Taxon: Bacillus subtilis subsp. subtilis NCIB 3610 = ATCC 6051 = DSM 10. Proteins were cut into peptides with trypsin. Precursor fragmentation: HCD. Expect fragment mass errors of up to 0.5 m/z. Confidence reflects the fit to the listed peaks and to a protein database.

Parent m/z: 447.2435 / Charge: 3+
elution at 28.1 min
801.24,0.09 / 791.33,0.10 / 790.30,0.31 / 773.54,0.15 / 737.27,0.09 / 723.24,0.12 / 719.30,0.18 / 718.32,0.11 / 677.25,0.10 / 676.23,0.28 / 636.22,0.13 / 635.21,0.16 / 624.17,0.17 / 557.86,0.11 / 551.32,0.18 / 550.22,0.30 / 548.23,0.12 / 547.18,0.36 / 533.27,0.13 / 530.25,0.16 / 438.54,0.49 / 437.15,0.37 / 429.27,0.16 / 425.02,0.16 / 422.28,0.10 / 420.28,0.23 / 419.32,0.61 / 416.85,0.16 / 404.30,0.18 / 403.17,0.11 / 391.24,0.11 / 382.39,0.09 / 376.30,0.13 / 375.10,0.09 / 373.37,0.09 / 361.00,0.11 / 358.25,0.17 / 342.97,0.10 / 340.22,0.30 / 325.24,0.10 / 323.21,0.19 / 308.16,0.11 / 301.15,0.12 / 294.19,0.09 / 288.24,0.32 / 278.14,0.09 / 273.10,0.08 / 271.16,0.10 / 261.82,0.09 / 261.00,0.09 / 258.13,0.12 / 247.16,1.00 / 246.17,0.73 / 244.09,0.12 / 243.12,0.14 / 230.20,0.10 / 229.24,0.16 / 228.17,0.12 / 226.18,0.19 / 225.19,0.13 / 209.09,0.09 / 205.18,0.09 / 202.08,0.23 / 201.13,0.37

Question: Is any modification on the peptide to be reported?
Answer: No.

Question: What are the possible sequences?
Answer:
* KNPPINEQMLR (very strong)

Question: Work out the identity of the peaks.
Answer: 243.12 (b2), 288.24 (y2), 340.22 (b3), 419.32 (y3), 420.28 (y3 iso1), 437.15 (b4), 547.18 (y4), 548.23 (y4 iso1), 550.22 (b5), 676.23 (y5), 677.25 (y5 iso1), 790.30 (y6), 791.33 (y6 iso1)

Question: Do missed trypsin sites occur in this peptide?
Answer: 1: after K1.